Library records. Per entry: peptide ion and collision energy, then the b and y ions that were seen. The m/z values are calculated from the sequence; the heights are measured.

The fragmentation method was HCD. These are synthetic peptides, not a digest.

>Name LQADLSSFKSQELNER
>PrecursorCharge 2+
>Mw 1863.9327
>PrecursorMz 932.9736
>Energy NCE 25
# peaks
175.119   19% y(1),
242.150   45% b(2),
304.162   6% y(2),
313.187   11% b(3),
418.204   16% y(3),
428.214   39% b(4),
531.289   27% y(4),
541.298   18% b(5),
619.312   3% y(10)^2,
628.330   11% b(6),
660.331   15% y(5),
662.828   15% y(11)^2,
715.362   7% b(7),
719.370   66% y(12)^2,
776.884   33% y(13)^2,
788.390   15% y(6),
812.402   100% y(14)^2,
862.430   13% b(8),
875.422   83% y(7),
876.432   44% y(15)^2,
990.525   13% b(9),
1003.517   46% y(8),
1077.557   9% b(10),
1150.585   25% y(9),
1205.616   5% b(11),
1237.617   36% y(10),
1324.649   55% y(11),
1334.659   8% b(12),
1437.733   16% y(12),
1447.743   5% b(13),
1552.760   10% y(13),
1623.797   21% y(14),
1690.828   6% b(15)

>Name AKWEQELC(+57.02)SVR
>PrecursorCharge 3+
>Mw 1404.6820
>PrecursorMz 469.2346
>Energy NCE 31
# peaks
175.119   14% y(1),
200.139   8% b(2),
261.129   5% y(4)^2,
274.187   6% y(2),
317.671   2% y(5)^2,
322.164   2% b(5)^2,
361.219   35% y(3),
386.219   4% b(3),
386.685   2% b(6)^2,
515.261   6% b(4),
521.250   100% y(4),
523.242   4% b(8)^2,
634.334   26% y(5),
643.320   6% b(5),
667.830   2% y(10)^2,
763.377   9% y(6),
772.362   16% b(6),
885.446   2% b(7),
1020.478   2% y(8)

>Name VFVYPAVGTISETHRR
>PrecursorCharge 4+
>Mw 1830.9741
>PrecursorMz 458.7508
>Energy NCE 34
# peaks
175.119   19% y(1),
247.144   31% b(2),
285.167   7% y(4)^2,
346.213   28% b(3),
349.688   2% y(5)^2,
393.204   18% y(6)^2,
441.909   4% y(12)^3,
449.746   20% y(7)^2,
468.279   1% y(3),
500.270   14% y(8)^2,
509.276   13% b(4),
528.781   100% y(9)^2,
529.286   56% y(14)^3,
553.295   2% b(15)^3,
578.315   39% y(10)^2,
606.329   6% b(5),
613.834   15% y(11)^2,
662.360   19% y(12)^2,
677.366   8% b(6),
743.892   5% y(13)^2,
785.401   4% y(6),
793.426   1% y(14)^2

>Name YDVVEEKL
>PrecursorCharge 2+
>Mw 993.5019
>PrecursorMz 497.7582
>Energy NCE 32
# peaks
132.102   6% y(1),
260.197   50% y(2),
279.098   100% b(2),
378.166   23% b(3),
389.239   34% y(3),
432.211   2% b(7)^2,
477.234   2% b(4),
518.282   35% y(4),
617.350   51% y(5),
716.419   35% y(6),
831.446   34% y(7)

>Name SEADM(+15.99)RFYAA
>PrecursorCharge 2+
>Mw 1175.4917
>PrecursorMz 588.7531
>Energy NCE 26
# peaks
161.092   44% y(2),
217.082   88% b(2),
288.119   13% b(3),
324.155   8% y(3),
353.645   2% b(6)^2,
403.146   6% b(4),
427.179   17% b(7)^2,
445.197   2% y(7)^2,
471.224   1% y(4),
480.716   10% y(8)^2,
508.711   27% b(8)^2,
544.229   20% b(9)^2,
545.237   2% y(9)^2,
627.325   7% y(5),
706.282   10% b(6),
774.360   21% y(6),
853.351   38% b(7),
889.387   39% y(7),
960.424   100% y(8),
1016.414   58% b(8),
1087.451   6% b(9),
1089.467   1% y(9)

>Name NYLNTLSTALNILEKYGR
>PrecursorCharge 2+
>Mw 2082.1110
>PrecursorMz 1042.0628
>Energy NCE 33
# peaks
175.119   12% y(1),
232.140   11% y(2),
278.114   58% b(2),
391.198   53% b(3),
395.204   18% y(3),
505.241   7% b(4),
523.299   27% y(4),
606.288   12% b(5),
652.341   18% y(5),
719.372   2% b(6),
739.422   9% y(13)^2,
765.425   23% y(6),
789.946   4% y(14)^2,
846.968   9% y(15)^2,
878.509   14% y(7),
903.510   12% y(16)^2,
992.552   35% y(8),
1105.636   34% y(9),
1176.674   38% y(10),
1277.721   40% y(11),
1364.753   100% y(12),
1477.837   31% y(13),
1578.885   17% y(14),
1692.928   16% y(15)

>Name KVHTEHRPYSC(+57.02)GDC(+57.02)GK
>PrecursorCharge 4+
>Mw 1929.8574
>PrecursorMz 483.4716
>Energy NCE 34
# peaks
147.113   23% y(1),
204.134   35% y(2),
364.165   98% y(3),
365.230   15% b(3),
412.548   13% b(10)^3,
446.189   26% y(11)^3,
479.192   36% y(4),
522.886   13% y(13)^3,
523.241   9% b(13)^3,
536.213   100% y(5),
568.572   33% y(14)^3,
574.802   12% b(9)^2,
595.591   15% b(15)^3,
600.250   13% y(10)^2,
601.595   20% y(15)^3,
618.318   10% b(10)^2,
668.780   54% y(11)^2,
696.244   37% y(6),
733.301   9% y(12)^2,
783.276   10% y(7),
783.825   42% y(13)^2,
1043.392   13% y(9)